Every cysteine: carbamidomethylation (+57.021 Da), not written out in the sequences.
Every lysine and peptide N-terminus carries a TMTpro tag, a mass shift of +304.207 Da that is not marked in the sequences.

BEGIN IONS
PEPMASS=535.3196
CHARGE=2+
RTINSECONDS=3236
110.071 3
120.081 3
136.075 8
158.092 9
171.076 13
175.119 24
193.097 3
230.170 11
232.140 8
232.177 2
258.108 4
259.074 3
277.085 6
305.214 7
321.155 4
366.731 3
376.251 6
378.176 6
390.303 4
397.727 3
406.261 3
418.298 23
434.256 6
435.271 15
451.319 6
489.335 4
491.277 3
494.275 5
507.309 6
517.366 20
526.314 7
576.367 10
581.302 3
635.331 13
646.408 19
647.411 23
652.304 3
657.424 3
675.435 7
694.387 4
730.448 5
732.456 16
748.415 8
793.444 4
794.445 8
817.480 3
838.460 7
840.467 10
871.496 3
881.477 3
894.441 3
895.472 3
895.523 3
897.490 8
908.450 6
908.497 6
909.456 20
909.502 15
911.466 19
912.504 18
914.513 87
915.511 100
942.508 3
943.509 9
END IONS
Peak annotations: y1 175.119, y4 494.275, y5 581.302, y6 694.387, b1 376.251, b2 489.335, b3 576.367, b4 675.435, b5 732.456, b6 895.523, y1-NH3 158.092, y2-NH3 321.155, y3-NH3 378.176, b4-H2O 657.424, prec-H2O²⁺ 526.314, Imm-Y 136.075, cleaved tag 305.214
Candidates, best first:
1) ALSVGYR - 0.99
Modified residues: only the fixed ones | Error: -0.5 ppm | Intensity explained: 19% | Bond coverage: 6 of 6 | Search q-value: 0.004 | From protein: Aldo-keto reductase family 1 member A1 (AKR1A1, P14550) | Organism: Homo sapiens | Neutral mass: 1068.625 Da | Order not shown by the fragments: none

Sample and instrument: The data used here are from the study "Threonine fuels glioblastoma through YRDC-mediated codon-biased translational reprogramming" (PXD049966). Taxon: Homo sapiens. Recorded for this sample: strain: GSC456; material: glioblastoma stem cells; health: glioblastoma; fraction: 04. Digestion protease: trypsin. Data were collected with HCD fragmentation on Orbitrap Fusion Lumos.